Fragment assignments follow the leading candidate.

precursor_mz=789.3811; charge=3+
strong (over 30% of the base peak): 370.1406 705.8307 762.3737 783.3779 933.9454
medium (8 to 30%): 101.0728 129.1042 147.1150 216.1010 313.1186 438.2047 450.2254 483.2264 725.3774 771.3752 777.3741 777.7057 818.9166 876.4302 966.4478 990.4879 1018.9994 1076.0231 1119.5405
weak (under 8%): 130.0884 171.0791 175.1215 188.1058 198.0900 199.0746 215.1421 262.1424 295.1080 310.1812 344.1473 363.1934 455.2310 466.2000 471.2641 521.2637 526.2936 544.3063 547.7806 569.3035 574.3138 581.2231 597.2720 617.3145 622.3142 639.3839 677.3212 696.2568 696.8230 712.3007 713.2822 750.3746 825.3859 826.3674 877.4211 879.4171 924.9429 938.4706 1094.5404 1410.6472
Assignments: 101.0728 a1, 129.1042 y1-18, 130.0884 y1-17, 147.1150 y1, 188.1058 a2, 198.0900 b2-18, 199.0746 b2-17, 216.1010 b2, 262.1424 y2, 313.1186 b3-17, 344.1473 int(LDD), 363.1934 y3, 370.1406 b4-17, 450.2254 y4, 483.2264 b5-17, 521.2637 y5, 547.7806 y10(2+), 597.2720 b6-18, 622.3142 y6, 677.3212 y13(2+), 696.8230 y14-18(2+), 705.8307 y14(2+), 712.3007 b7-18, 713.2822 b7-17, 750.3746 y7, 762.3737 y15(2+), 783.3779 p-18(3+), 818.9166 y16(2+), 825.3859 b8-18, 826.3674 b8-17, 876.4302 y17(2+), 879.4171 y8, 924.9429 y18-18(2+), 933.9454 y18(2+), 938.4706 b9-18, 966.4478 y9, 990.4879 y19(2+), 1018.9994 y20(2+), 1076.0231 y21(2+), 1094.5404 y10, 1119.5405 y22(2+), 1410.6472 y14
Suggested sequence: QSNGLDDILGGSDKSEQTASTDK (prob. 99%)
Mods: none | Molecular formula: C94H156N28O43 | Theoretical neutral mass: 2365.0881 Da | Mass error: +14.1 ppm | Matched intensity: 81% | Backbone bonds with an ion: 20 of 22 | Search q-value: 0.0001 | Protein's organism: Brochothrix thermosphacta | Stretches of unproven order: G11-D13

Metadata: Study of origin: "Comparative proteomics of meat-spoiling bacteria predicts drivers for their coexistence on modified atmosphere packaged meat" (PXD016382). Conditions of this sample: material: bacterial cells; medium: meat simulation medium; time: exponential growth phase. Digest: trypsin. The spectra come from Q Exactive HF-X, and fragmentation was by HCD.